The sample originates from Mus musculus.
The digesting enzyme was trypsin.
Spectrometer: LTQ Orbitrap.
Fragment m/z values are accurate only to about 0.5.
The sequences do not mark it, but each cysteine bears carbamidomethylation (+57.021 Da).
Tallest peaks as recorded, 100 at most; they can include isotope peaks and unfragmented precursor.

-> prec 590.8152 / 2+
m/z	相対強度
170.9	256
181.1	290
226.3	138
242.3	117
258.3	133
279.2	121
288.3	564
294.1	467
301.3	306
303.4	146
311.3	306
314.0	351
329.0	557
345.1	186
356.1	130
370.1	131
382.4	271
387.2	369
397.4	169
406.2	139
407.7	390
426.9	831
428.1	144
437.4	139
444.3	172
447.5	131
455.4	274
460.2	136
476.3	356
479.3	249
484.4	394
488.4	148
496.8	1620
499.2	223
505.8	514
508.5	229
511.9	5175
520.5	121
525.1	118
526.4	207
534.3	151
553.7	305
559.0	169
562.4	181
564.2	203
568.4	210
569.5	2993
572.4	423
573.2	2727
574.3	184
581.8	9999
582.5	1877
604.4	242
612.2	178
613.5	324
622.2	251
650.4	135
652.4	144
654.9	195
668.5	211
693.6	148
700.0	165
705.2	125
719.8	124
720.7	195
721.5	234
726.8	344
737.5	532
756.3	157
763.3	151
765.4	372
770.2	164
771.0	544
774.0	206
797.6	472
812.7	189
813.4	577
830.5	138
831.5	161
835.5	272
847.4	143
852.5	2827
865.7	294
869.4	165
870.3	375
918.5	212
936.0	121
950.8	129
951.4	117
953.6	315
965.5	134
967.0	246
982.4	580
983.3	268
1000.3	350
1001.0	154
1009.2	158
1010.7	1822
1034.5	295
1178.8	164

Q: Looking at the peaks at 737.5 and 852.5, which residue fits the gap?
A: The interval measures 115.0 and matches aspartate (D), residue mass 115.0.

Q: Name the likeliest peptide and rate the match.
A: GLGTDDNTLIR[Label:13C(6)] (99%)

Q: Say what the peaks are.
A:
m/z 181.1: y1
m/z 301.3: a4
m/z 311.3: b4-H2O
m/z 426.9: y7²⁺
m/z 496.8: y9-H2O²⁺
m/z 505.8: y9²⁺
m/z 508.5: y4
m/z 581.8: precursor-H2O²⁺
m/z 604.4: y5-H2O
m/z 737.5: y6
m/z 835.5: y7-NH3
m/z 852.5: y7
m/z 870.3: b9-NH3
m/z 953.6: y8
m/z 1010.7: y9

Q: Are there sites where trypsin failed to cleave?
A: Missed sites: 0.

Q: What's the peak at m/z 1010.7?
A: m/z 1010.7 is due to y9, that is, the last 9 residues (GTDDNTLIR), charge 1+.

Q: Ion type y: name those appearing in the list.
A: y1, y4, y6, y7, y8 and y9.